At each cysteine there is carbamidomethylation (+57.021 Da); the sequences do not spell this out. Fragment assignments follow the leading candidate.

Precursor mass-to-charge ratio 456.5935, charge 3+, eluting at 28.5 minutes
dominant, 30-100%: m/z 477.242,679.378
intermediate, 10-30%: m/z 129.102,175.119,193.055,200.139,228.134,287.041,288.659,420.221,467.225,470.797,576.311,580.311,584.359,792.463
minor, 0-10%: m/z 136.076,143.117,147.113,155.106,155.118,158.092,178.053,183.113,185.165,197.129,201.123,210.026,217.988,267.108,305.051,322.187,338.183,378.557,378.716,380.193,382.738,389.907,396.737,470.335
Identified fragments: 175.119 y(1), 420.221 y(4), 477.242 y(5), 576.311 y(6), 288.659 y(6)++, 201.123 b(2), 338.183 b(3), 467.225 b(4), 580.311 b(5), 679.378 b(6), 792.463 b(7), 396.737 b(7)++, 158.092 y(1)-NH3, 183.113 b(2)-H2O, 267.108 internal HE, 380.193 internal IHE
Sequence: SIHEIVLVGGSTR
Estimated confidence: 99%
Could also be: nothing close
Elemental formula: C59H102N18O19
Intensity explained: 57%
Cleavages seen: 9 of 12
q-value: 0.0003
Measured neutral mass: 1366.759 Da

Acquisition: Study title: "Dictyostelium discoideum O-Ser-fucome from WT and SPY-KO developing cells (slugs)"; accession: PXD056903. The specimen is from Dictyostelium discoideum. Anti-FOS antibody bead immunoprecipitation from CHAPS lysate, elution with methylfucoside in urea, reduction, alkylation, LysC/trypsin digestion, C18 cleanup; nanoLC 75 min gradient, Q Exactive Plus, stepped HCD, top 20. Conditions of this sample: strain: AX3; genotype: wild type; treatment: immunoprecipitation with anti-O-Ser-fucose antibody; extract: anti-FOS immunoprecipitate. Digestion enzyme: trypsin. Instrument and fragmentation method: Q Exactive Plus, HCD.